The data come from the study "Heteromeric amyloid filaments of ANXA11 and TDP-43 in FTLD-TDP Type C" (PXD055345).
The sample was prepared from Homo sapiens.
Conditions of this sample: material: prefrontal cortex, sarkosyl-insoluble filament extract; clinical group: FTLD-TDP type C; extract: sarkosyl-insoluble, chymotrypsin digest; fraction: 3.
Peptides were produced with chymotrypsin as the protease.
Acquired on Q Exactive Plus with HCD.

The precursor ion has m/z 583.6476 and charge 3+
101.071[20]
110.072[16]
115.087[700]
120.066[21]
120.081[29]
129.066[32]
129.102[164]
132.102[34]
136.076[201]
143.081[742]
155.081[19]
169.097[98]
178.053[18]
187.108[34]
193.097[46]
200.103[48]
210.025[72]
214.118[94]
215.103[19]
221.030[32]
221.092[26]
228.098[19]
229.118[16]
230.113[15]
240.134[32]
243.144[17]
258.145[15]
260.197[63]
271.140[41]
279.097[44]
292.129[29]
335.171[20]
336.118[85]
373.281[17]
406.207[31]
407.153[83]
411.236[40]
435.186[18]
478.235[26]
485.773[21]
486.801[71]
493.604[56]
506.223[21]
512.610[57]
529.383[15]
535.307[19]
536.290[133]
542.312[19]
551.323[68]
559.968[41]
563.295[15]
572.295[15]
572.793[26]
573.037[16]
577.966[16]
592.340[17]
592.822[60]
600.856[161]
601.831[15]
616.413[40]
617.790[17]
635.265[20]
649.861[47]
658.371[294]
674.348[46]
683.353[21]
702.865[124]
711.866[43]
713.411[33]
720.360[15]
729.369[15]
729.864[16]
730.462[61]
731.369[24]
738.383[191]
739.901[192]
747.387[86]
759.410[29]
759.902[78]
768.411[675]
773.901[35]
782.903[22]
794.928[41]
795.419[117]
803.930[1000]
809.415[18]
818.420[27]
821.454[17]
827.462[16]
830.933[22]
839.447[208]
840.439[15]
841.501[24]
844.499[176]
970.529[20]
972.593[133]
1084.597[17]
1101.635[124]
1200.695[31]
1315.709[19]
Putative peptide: AAAGYDVEKNNSRIKL (99%)
Molecular formula: C75H125N23O25
Precursor mass error: -0.4 ppm
Bonds covered: 15 of 15
Observed mass: 1747.921 Da
Assignments:
m/z 803.930: y14 2+
m/z 143.081: b2
m/z 115.087: a2
m/z 768.411: y13 2+
m/z 658.371: y11 2+
m/z 839.447: y15 2+
m/z 136.076: imm(Y)
m/z 739.901: y12 2+
m/z 844.499: y7
m/z 600.856: y10 2+
m/z 972.593: y8
m/z 536.290: y14 3+
m/z 1101.635: y9
m/z 795.419: y14-NH3 2+
m/z 214.118: b3
m/z 336.118: internal-GYD
m/z 407.153: internal-AGYD
m/z 759.902: y13-NH3 2+
m/z 486.801: y8 2+
m/z 551.323: y9 2+
m/z 260.197: y2
m/z 730.462: y6
m/z 512.610: y13 3+
m/z 200.103: internal-AAG
m/z 649.861: y11-NH3 2+
m/z 193.097: internal-GY-CO
m/z 279.097: internal-YD
m/z 271.140: b4
m/z 559.968: y15 3+
m/z 794.928: y14-H2O 2+
m/z 616.413: y5
m/z 132.102: y1
m/z 187.108: internal-DV-CO
m/z 129.066: internal-AG
m/z 240.134: internal-EK-H2O
m/z 1200.695: y10
m/z 759.410: y13-H2O 2+
m/z 292.129: internal-AGY
m/z 221.092: internal-GY
m/z 830.933: y15-NH3 2+
m/z 101.071: internal-AG-CO
m/z 542.312: y9-H2O 2+
m/z 215.103: internal-DV
m/z 809.415: b15 2+
m/z 435.186: internal-GYDV
m/z 373.281: y3
m/z 592.340: y10-NH3 2+
m/z 243.144: a4
m/z 229.118: internal-VE
m/z 577.966: p-NH3 3+
m/z 529.383: y4
m/z 258.145: internal-EK